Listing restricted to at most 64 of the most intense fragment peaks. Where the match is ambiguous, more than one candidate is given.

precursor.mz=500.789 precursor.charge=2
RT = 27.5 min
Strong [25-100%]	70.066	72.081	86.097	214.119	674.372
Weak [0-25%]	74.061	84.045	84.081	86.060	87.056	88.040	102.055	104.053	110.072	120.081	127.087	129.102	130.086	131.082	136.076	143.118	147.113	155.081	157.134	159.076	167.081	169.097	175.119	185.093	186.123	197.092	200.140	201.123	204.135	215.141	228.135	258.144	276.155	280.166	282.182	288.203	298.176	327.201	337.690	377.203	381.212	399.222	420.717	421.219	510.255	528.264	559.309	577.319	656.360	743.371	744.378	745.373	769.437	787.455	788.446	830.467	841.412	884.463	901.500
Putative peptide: VNLPSITEK
Match confidence: high, 99%
Not ruled out: none
Modifications: none | Calculated monoisotopic mass: 999.5601 Da | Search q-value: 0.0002 | Source protein: Pyruvate kinase (pyk, B0M9Z8) | Location: 173-181 | Protein's organism: Anaerostipes caccae | Precursor neutral mass: 999.563 Da
Interpreted peaks: y1 147.113; y2 276.155; y3 377.203; y5 577.319; y6 674.372; y6^2 337.690; y7 787.455; y8 901.500; b2 214.119; b3 327.201; y1-18 129.102; y1-17 130.086; y2-18 258.144; y5-18 559.309; y6-18 656.360; b2-17 197.092; a2 186.123; internal-PS-18 167.081; internal-PS 185.093; internal-NL-28 200.140; internal-SI 201.123; internal-IT 215.141; internal-NL 228.135; internal-LPS-18 280.166; internal-LPS 298.176; internal-PSIT 399.222; internal-PSITE 528.264; imm P 70.066; imm V 72.081; imm T 74.061; imm E-18 84.045; imm K-17 84.081; imm L/I 86.097; imm N 87.056; imm E 102.055

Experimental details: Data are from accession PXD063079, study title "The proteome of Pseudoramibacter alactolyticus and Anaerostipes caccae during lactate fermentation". Species listed for the study: Anaerostipes caccae and Pseudoramibacter alactolyticus. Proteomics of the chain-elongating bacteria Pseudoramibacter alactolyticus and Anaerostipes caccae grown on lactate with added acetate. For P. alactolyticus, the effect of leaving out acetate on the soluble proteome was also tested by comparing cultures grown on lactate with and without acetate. Enzyme used for proteolysis: trypsin. Spectra were acquired by HCD fragmentation; the instrument was Q Exactive.